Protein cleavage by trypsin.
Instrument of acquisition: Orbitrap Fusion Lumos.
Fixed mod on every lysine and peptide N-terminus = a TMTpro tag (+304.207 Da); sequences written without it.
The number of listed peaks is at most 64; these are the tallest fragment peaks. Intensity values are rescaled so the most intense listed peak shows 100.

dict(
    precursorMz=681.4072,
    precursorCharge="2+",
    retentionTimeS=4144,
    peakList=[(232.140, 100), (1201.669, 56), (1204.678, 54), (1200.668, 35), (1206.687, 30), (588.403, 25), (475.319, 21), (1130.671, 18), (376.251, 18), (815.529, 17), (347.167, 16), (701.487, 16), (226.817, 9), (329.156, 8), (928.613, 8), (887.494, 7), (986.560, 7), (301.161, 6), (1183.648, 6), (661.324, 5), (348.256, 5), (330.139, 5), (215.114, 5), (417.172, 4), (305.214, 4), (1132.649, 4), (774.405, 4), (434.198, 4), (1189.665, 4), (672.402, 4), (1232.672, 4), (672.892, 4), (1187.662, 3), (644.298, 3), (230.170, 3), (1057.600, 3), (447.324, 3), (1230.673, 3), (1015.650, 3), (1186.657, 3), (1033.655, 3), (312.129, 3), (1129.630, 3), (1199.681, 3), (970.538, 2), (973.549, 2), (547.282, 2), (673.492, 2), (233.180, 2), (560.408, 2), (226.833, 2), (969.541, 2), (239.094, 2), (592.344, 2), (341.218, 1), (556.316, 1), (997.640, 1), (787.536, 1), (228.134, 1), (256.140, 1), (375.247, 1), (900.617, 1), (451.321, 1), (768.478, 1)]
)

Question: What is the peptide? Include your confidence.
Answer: AVLLNLSN(+0.98)GR (confidence 0.99)

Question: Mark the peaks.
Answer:
ion	m/z
y2-NH3	215.11
LN internal	228.13
y2	232.14
cleaved tag	305.21
y3-H2O	329.16
y3-NH3	330.14
LLN internal	341.22
y3	347.17
a1	348.26
b1	376.25
y4-NH3	417.17
y4	434.20
a2	447.32
b2	475.32
y5	547.28
a3	560.41
b3	588.40
y6-NH3	644.30
y6	661.32
precursor-H2O(2+)	672.40
precursor-NH3(2+)	672.89
a4	673.49
b4	701.49
y7	774.41
a5	787.54
b5	815.53
y8	887.49
a6	900.62
b6	928.61
y9-NH3	969.54
y9	986.56
b7-H2O	997.64
b7	1015.65
b8	1130.67